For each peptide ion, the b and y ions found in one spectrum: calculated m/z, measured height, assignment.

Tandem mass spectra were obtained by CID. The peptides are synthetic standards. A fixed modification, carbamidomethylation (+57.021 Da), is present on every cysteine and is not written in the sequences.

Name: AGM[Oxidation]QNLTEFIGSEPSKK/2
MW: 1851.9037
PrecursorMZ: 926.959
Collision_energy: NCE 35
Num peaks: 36
275.208 2 y(2)+
276.101 1 b(3)+
362.240 2 y(3)+
404.160 4 b(4)+
423.240 1 y(8)++
459.293 61 y(4)+
518.203 4 b(5)+
561.295 2 y(10)++
588.335 7 y(5)+
611.819 2 y(11)++
631.287 13 b(6)+
668.361 7 y(12)++
675.367 16 y(6)+
725.383 8 y(13)++
732.334 100 b(7)+
732.389 100 y(7)+
789.412 15 y(14)++
845.473 40 y(8)+
861.377 20 b(8)+
862.930 32 y(15)++
891.441 37 y(16)++
992.541 57 y(9)+
1008.445 12 b(9)+
1121.530 57 b(10)+
1121.584 57 y(10)+
1178.551 7 b(11)+
1222.631 71 y(11)+
1265.583 8 b(12)+
1335.715 30 y(12)+
1394.626 16 b(13)+
1449.758 16 y(13)+
1491.678 1 b(14)+
1577.817 4 y(14)+
1578.710 6 b(15)+
1706.805 6 b(16)+
1724.852 2 y(15)+

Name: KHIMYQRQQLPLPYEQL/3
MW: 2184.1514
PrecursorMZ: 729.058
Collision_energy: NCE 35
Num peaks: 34
260.160 2 y(2)+
266.161 1 b(2)+
379.245 1 b(3)+
389.203 1 y(3)+
401.207 1 b(6)++
543.287 1 b(8)++
552.266 1 y(4)+
607.317 3 b(9)++
649.319 32 y(5)+
663.859 29 b(10)++
673.349 1 b(5)+
692.883 1 y(11)++
712.385 4 b(11)++
756.912 1 y(12)++
762.403 1 y(6)+
768.927 100 b(12)++
801.408 1 b(6)+
817.453 3 b(13)++
859.456 7 y(7)+
898.985 27 b(14)++
903.964 1 y(14)++
957.509 1 b(7)+
960.506 1 y(15)++
963.506 34 b(15)++
972.540 2 y(8)+
1027.536 20 b(16)++
1029.036 9 y(16)++
1085.567 1 b(8)+
1100.599 1 y(9)+
1213.626 1 b(9)+
1228.657 1 y(10)+
1326.710 1 b(10)+
1384.758 1 y(11)+
1536.847 1 b(12)+

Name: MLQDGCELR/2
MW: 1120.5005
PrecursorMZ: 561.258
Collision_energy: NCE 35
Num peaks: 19
175.119 32 y(1)+
245.132 23 b(2)+
288.203 15 y(2)+
289.142 7 y(4)++
373.190 36 b(3)+
375.166 16 y(6)++
417.246 14 y(3)+
439.195 59 y(7)++
488.217 28 b(4)+
495.737 18 y(8)++
545.239 31 b(5)+
577.276 13 y(4)+
634.298 36 y(5)+
705.269 7 b(6)+
749.325 79 y(6)+
834.312 10 b(7)+
877.383 100 y(7)+
947.396 15 b(8)+
990.467 7 y(8)+

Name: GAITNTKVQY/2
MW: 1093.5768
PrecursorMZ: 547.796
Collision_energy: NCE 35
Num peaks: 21
182.081 31 y(1)+
242.150 14 b(3)+
310.140 18 y(2)+
343.198 23 b(4)+
393.229 6 b(8)++
409.208 11 y(3)+
427.224 7 y(7)++
457.241 100 b(5)+
457.259 100 b(9)++
483.766 23 y(8)++
519.285 35 y(9)++
537.303 13 y(4)+
558.288 6 b(6)+
638.351 48 y(5)+
686.383 12 b(7)+
752.394 43 y(6)+
785.452 43 b(8)+
853.441 40 y(7)+
913.510 61 b(9)+
966.525 2 y(8)+
1037.563 1 y(9)+

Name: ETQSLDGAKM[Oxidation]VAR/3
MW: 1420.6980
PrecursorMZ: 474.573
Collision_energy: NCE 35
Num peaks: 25
173.116 1 y(3)++
175.119 3 y(1)+
231.098 2 b(2)+
246.156 3 y(2)+
246.634 3 y(4)++
310.681 2 y(5)++
345.224 2 y(3)+
346.200 2 y(6)++
359.156 2 b(3)+
374.710 7 y(7)++
432.224 100 y(8)++
446.188 4 b(4)+
465.730 16 b(9)++
488.766 32 y(9)++
492.260 2 y(4)+
532.282 56 y(10)++
559.272 1 b(5)+
588.782 3 b(11)++
596.311 17 y(11)++
646.835 2 y(12)++
674.299 1 b(6)+
731.321 1 b(7)+
748.413 1 y(7)+
802.358 1 b(8)+
863.440 1 y(8)+

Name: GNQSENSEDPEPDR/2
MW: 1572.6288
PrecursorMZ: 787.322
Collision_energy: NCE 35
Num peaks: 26
290.146 1 y(2)+
300.130 3 b(3)+
387.162 37 b(4)+
387.199 37 y(3)+
429.185 1 y(7)++
516.205 6 b(5)+
516.241 6 y(4)+
594.244 1 y(10)++
613.294 100 y(5)+
630.248 4 b(6)+
637.760 1 y(11)++
701.789 11 y(12)++
717.280 2 b(7)+
728.321 36 y(6)+
846.322 8 b(8)+
857.364 10 y(7)+
944.396 32 y(8)+
961.349 49 b(9)+
1058.402 24 b(10)+
1058.438 24 y(9)+
1187.445 34 b(11)+
1187.481 34 y(10)+
1274.513 16 y(11)+
1284.497 1 b(12)+
1399.524 4 b(13)+
1402.572 1 y(12)+

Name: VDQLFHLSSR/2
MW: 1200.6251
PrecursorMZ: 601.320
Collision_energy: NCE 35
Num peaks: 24
175.119 2 y(1)+
215.103 5 b(2)+
262.151 6 y(2)+
300.167 5 y(5)++
343.161 25 b(3)+
349.183 30 y(3)+
373.701 2 y(6)++
427.232 1 b(7)++
430.243 4 y(7)++
456.245 11 b(4)+
462.267 41 y(4)+
494.272 49 y(8)++
514.264 1 b(9)++
551.786 41 y(9)++
599.326 1 y(5)+
603.314 1 b(5)+
740.373 19 b(6)+
746.394 100 y(6)+
853.457 19 b(7)+
859.478 32 y(7)+
940.489 5 b(8)+
987.537 5 y(8)+
1027.521 1 b(9)+
1102.564 2 y(9)+

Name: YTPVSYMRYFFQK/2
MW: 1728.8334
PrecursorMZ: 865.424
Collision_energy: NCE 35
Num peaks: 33
265.118 1 b(2)+
275.171 1 y(2)+
362.171 1 b(3)+
422.240 2 y(3)+
444.740 1 y(6)++
461.239 1 b(4)+
499.742 1 b(8)++
510.260 1 y(7)++
548.271 1 b(5)+
569.308 2 y(4)+
581.273 1 b(9)++
591.792 1 y(8)++
635.308 4 y(9)++
654.808 1 b(10)++
684.842 1 y(10)++
711.335 1 b(6)+
728.342 1 b(11)++
732.372 3 y(5)+
733.368 100 y(11)++
783.892 7 y(12)++
792.371 2 b(12)++
888.473 2 y(6)+
998.476 3 b(8)+
1019.513 4 y(7)+
1161.540 2 b(9)+
1182.576 5 y(8)+
1269.609 9 y(9)+
1308.608 5 b(10)+
1368.677 1 y(10)+
1455.677 6 b(11)+
1465.730 6 y(11)+
1566.777 1 y(12)+
1583.735 3 b(12)+

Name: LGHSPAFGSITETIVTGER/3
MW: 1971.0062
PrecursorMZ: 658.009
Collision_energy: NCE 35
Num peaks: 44
198.106 1 b(4)++
281.153 1 y(5)++
282.150 1 b(6)++
304.162 6 y(2)+
308.172 2 b(3)+
361.183 53 y(3)+
384.195 1 b(8)++
388.219 2 y(7)++
395.204 3 b(4)+
427.711 5 b(9)++
452.740 4 y(8)++
462.231 53 y(4)+
484.253 16 b(10)++
492.257 1 b(5)+
503.264 9 y(9)++
534.777 15 b(11)++
561.299 100 y(5)+
563.294 9 b(6)+
599.299 21 b(12)++
603.322 4 y(11)++
649.822 53 b(13)++
674.383 31 y(6)+
705.367 2 y(13)++
706.364 61 b(14)++
710.362 4 b(7)+
740.886 6 y(14)++
755.899 51 b(15)++
767.383 5 b(8)+
775.431 33 y(7)+
789.412 7 y(15)++
806.422 70 b(16)++
834.933 12 b(17)++
854.416 10 b(9)+
899.455 13 b(18)++
901.458 5 y(17)++
904.473 18 y(8)+
967.500 7 b(10)+
1005.521 23 y(9)+
1068.547 3 b(11)+
1118.605 1 y(10)+
1197.590 1 b(12)+
1262.659 1 y(12)+
1298.638 1 b(13)+
1411.722 1 b(14)+